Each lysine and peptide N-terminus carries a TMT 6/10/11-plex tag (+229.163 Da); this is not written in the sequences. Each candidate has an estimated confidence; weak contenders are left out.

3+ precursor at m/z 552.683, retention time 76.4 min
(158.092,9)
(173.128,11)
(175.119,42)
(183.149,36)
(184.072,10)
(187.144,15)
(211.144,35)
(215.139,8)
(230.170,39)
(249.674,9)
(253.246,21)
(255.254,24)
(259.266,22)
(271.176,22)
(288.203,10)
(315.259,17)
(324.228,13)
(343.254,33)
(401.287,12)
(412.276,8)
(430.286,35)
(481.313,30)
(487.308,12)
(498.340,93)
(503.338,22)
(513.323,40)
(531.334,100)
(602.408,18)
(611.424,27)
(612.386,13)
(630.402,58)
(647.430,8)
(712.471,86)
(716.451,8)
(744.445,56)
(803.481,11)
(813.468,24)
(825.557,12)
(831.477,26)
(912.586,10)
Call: ISTVNSLTLPILR
Certainty: confident
Molecular formula: C72[13C]4H135N18[15N]O21 | Bond coverage: 12 of 12 | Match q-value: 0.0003 | Neutral mass: 1655.027 Da | Stretches of unproven order: none
Ions assigned: y1 175.119, y2 288.203, y3 401.287, y4 498.340, y4++ 249.674, y5 611.424, y6 712.471, y7 825.557, y8 912.586, b1 343.254, b2 430.286, b3 531.334, b4 630.402, b5 744.445, b6 831.477, y1-NH3 158.092, y2-NH3 271.176, y4-NH3 481.313, b2-H2O 412.276, b3-H2O 513.323, b4-H2O 612.386, b6-H2O 813.468, a1 315.259, a3 503.338, a4 602.408, a5 716.451, a6 803.481, LP-CO internal 183.149, LT-CO internal 187.144, LP internal 211.144, LT internal 215.139, LPI internal 324.228, whole tag 230.170

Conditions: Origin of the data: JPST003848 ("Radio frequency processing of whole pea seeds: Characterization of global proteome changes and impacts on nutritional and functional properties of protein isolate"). The sample was prepared from Lathyrus oleraceus subsp. oleraceus. Peptides were generated by digestion with trypsin. Spectra from Q Exactive.